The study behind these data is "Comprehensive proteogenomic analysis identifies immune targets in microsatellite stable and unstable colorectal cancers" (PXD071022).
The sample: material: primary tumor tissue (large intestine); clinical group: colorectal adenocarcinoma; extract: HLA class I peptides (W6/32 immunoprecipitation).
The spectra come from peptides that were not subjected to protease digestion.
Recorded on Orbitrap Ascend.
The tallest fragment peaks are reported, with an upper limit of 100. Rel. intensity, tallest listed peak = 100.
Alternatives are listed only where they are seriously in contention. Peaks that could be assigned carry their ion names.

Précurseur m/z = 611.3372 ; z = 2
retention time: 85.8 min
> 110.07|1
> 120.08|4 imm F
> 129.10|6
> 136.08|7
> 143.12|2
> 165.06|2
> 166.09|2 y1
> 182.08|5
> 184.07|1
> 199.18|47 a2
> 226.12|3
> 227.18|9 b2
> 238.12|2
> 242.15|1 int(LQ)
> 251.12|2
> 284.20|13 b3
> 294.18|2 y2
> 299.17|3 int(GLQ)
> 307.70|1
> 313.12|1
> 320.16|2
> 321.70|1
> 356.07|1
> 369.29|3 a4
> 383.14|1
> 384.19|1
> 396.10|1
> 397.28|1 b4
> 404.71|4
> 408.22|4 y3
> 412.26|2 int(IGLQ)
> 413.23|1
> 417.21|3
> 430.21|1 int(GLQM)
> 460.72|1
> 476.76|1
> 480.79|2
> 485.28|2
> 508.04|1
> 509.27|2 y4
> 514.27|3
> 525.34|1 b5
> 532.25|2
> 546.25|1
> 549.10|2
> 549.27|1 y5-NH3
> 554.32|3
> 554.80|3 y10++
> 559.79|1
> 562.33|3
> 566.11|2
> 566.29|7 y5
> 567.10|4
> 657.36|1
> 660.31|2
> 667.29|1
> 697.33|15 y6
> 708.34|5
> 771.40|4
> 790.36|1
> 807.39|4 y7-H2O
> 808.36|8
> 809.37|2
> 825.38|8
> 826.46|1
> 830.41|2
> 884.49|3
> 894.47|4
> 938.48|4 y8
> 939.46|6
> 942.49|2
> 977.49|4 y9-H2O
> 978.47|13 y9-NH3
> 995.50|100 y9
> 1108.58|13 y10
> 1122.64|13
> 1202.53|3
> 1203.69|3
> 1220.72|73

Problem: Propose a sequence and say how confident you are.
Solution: IIGLQMGTNKF, near certain, 99%